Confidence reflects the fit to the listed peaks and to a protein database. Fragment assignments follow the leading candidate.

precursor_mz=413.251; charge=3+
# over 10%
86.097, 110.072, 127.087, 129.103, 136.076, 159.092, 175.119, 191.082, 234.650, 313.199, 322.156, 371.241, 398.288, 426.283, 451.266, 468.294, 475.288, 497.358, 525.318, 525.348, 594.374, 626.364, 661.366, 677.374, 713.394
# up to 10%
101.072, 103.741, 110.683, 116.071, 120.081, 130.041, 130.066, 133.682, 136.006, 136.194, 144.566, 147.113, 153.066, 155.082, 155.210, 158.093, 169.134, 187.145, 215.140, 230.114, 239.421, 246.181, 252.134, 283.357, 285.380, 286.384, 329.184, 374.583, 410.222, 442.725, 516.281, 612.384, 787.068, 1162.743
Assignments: b4 at 426.283; y4 at 468.294; imm(L/I) at 86.097; y5 at 525.318; b5 at 525.348; a4 at 398.288; y3 at 371.241; a5 at 497.358; y1 at 175.119; y7 at 713.394; b6-H2O at 594.374; b3 at 313.199; y4++ at 234.650; internal-GP-CO at 127.087; y4-NH3 at 451.266; y6 at 626.364; y1-NH3 at 158.093; b6 at 612.384; internal-GP at 155.082; internal-GPP at 252.134
Best hit: RVGLVSTGPPVR
Confidence: very high
Modified residues: none; Intensity explained: 50%; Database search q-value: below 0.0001; Protein's organism: Dicentrarchus labrax; Observed mass: 1236.731 Da; Residues the ladder does not order: R1-G3, P10-V11

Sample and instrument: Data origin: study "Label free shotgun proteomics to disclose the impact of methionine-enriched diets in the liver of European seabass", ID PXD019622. This one is from Dicentrarchus labrax. Experimental condition: material: liver; time: 85 days of feeding. The protein sample was treated with trypsin for digestion. Recorded on Q Exactive.